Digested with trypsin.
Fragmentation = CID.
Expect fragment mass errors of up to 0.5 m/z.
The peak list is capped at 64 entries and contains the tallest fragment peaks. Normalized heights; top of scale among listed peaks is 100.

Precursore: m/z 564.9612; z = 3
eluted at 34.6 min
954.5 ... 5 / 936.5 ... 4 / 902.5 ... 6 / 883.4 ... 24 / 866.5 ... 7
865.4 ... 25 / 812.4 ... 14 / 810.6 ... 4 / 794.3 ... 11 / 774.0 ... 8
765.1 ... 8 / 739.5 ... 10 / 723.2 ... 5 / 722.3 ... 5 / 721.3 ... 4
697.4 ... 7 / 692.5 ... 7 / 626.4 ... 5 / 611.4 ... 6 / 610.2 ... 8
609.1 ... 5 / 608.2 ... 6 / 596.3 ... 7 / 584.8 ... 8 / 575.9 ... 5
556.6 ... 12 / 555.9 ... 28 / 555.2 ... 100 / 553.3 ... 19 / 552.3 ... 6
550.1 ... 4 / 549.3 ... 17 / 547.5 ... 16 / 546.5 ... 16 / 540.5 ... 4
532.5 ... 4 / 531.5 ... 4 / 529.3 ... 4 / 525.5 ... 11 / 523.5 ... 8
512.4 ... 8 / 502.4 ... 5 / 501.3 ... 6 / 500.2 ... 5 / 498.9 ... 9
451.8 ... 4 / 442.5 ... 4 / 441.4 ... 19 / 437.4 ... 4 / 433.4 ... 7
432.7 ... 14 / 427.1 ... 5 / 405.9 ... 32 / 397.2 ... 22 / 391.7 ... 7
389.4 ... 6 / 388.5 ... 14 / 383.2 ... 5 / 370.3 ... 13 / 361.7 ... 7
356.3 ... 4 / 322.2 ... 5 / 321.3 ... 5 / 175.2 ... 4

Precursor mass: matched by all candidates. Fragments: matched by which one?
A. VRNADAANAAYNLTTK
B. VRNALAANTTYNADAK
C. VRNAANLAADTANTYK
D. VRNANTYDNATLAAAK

VRNAANLAADTANTYK, listed as C. Ion matches (b and y): 15 for A, 10 for B, 18 for C and 6 for D.

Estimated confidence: 0.99
Annotated peaks: 370.3: b3; 405.9: b8(2+); 432.7: b9-H2O(2+) or b9-NH3(2+); 441.4: b4 or b9(2+); 498.9: b10(2+); 512.4: b5; 525.5: y4; 549.3: b11(2+); 584.8: b12(2+); 596.3: y5; 626.4: b6; 692.5: b14(2+); 697.4: y6; 739.5: b7; 765.1: b15-H2O(2+); 774.0: b15(2+); 794.3: y7-H2O; 810.6: b8; 812.4: y7; 883.4: y8; 954.5: y9